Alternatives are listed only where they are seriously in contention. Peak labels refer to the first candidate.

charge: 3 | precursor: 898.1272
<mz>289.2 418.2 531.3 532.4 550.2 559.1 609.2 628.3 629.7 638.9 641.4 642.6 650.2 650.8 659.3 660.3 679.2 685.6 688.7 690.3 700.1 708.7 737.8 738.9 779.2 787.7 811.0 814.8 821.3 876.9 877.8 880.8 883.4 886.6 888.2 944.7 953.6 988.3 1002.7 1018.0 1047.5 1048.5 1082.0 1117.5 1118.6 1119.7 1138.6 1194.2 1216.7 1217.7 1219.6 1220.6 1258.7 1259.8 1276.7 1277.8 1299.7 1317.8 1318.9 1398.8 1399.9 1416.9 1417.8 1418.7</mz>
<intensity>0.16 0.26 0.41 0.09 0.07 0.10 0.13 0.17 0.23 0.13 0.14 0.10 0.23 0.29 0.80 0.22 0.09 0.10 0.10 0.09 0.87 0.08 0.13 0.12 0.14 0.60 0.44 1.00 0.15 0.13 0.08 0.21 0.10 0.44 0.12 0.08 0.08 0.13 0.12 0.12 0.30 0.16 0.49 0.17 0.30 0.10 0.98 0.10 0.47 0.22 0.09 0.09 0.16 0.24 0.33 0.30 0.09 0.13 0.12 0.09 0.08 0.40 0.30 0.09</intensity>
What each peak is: b(15)-H2O++ or b(6) = 814.8; b(12)-H2O++ = 700.1; y(5) = 659.3; y(6) or b(14)++ = 787.7; b(19)++ = 1082.0; b(10) = 1216.7; y(4) = 531.3; b(12) = 1416.9; y(11) = 1276.7; b(12) isotope = 1417.8; y(8) = 1047.5; y(9) = 1118.6; y(11) isotope = 1277.8; y(3) = 418.2; b(22)++ = 1259.8; y(5) isotope = 660.3; b(10) isotope = 1217.7; b(9) = 1117.5; b(4) = 628.3; y(2) = 289.2; y(8) isotope = 1048.5; y(5)-H2O = 641.4; b(14)-H2O++ = 779.2; b(11) = 1317.8; b(13)++ = 737.8; y(11)++ = 638.9; b(8) = 1002.7; b(11) isotope = 1318.9; b(18)++ = 1018.0; y(9) isotope = 1119.7; y(12)++ = 688.7; b(5) = 685.6; b(7)-H2O or y(7)-NH3 = 883.4; b(11)-H2O = 1299.7; y(10) = 1219.6; y(4) isotope = 532.4; b(17)-H2O++ = 944.7; b(17)++ = 953.6
Proposed sequence: [TMT6plex]-VDALGESTDVTVGTAM[Oxidation]LQQLENR [near certain, 99%]
Precursor mass error: +0.4 ppm; Protein: Nucleolar protein 58 (PAPYR_4660, A0ABQ8URK7); Species: Paratrimastix pyriformis; Precursor neutral mass: 2691.360 Da; Stretches of unproven order: V1-L4, E6-T8, M16-L17

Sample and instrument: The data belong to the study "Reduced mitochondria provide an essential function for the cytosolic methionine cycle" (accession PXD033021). Organism(s): Paratrimastix pyriformis. The sample: material: cells; tmt channels: differential centrifugation subcellular fractions (LOPIT). Protease: trypsin. The spectra come from Orbitrap Fusion, and fragmentation was by CID. Low-resolution MS/MS; allow 0.5 m/z on fragment masses.